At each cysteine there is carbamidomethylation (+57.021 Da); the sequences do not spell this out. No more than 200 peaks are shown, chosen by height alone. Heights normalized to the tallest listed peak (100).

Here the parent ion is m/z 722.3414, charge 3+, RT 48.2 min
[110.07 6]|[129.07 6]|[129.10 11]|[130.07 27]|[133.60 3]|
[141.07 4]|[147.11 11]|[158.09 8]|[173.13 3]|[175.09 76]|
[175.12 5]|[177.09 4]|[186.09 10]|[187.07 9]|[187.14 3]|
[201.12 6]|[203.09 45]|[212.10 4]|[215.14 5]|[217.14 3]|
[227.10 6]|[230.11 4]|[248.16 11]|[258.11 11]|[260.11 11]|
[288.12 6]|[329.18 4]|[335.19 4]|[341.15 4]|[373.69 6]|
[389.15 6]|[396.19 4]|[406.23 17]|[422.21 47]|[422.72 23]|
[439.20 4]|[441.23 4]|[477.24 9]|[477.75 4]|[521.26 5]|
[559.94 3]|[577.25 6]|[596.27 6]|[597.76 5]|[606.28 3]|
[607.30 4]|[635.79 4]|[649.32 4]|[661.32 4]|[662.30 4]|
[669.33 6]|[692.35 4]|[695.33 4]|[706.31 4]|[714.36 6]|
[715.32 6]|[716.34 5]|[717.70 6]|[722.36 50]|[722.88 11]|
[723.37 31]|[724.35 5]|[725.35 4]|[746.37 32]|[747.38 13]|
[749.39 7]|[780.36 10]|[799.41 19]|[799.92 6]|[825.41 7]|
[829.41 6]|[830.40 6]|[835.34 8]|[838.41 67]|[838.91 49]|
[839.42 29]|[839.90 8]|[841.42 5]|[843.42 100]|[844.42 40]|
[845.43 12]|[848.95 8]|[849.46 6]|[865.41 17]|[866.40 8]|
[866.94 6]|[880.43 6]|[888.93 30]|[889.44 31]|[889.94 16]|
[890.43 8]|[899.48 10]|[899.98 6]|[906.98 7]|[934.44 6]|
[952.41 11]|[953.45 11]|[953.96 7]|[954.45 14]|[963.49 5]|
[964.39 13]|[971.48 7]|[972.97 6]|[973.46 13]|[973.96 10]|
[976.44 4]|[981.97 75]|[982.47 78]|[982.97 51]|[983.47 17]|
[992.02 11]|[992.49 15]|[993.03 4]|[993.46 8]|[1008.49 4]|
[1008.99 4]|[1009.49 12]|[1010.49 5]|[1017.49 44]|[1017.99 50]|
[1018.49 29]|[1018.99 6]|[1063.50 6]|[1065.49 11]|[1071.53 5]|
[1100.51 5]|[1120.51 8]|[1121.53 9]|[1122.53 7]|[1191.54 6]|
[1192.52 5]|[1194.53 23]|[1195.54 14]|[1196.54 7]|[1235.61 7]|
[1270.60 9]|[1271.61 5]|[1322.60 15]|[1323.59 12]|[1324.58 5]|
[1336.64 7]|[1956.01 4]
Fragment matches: y1 at 147.11, y2 at 248.16, y3 at 335.19, y4 at 406.23, y5 at 521.26, y6 at 649.32, y7 at 746.37, y7^2 at 373.69, y8 at 843.42, y8^2 at 422.21, y9 at 971.48, y10 at 1100.51, y11^2 at 607.30, y15^2 at 838.41, y16^2 at 888.93, y17^2 at 953.45, y18^2 at 981.97, y19^2 at 1017.49, b2 at 203.09, b3 at 260.11, b4 at 389.15, b9 at 952.41, b10 at 1065.49, b11 at 1194.53, b12 at 1322.60, y1-18 at 129.10, y8-18 at 825.41, y9-17 at 954.45, y9-18^2 at 477.24, y15-18^2 at 829.41, y16-17^2 at 880.43, y18-18^2 at 972.97, y18-17^2 at 973.46, y19-18^2 at 1008.49, a2 at 175.09, precursor-18^3 at 716.34, int AG at 129.07, int GE at 187.07, int LT-28 at 187.14, int LT at 215.14, int EQ-28 at 230.11, int EQ at 258.11, int GET at 288.12, int PQD at 341.15, int PPQDAS at 596.27, y8^2 13C at 422.72, y7 13C at 747.38, y15^2 13C at 838.91, y15^2 13C2 at 839.42, y8 13C at 844.42, y8 13C2 at 845.43, y16^2 13C at 889.44, y16^2 13C2 at 889.94, y16^2 13C3 at 890.43, y18-17^2 13C at 973.96, y18^2 13C at 982.47, y18^2 13C2 at 982.97, y18^2 13C3 at 983.47, y19-18^2 13C at 1008.99, y19^2 13C at 1017.99, y19^2 13C2 at 1018.49, y19^2 13C3 at 1018.99, b11 13C at 1195.54, b11 13C2 at 1196.54, b12 13C at 1323.59
Likeliest peptide: MAGETPELTLEQPPQDASTK, carrying a sodium ion in place of a proton (+21.982 Da) at an undetermined site
Estimated confidence: 90%
Next best: none

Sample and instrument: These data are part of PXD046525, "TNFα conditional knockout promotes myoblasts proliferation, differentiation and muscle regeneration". Source species: Mus musculus. The sample: material: primary myoblasts; genotype: floxed control (Tnf flox); time: 2 days differentiation; extract: cytoplasmic protein fraction. Protease for the digest: trypsin. Setup: Orbitrap Exploris 480, HCD.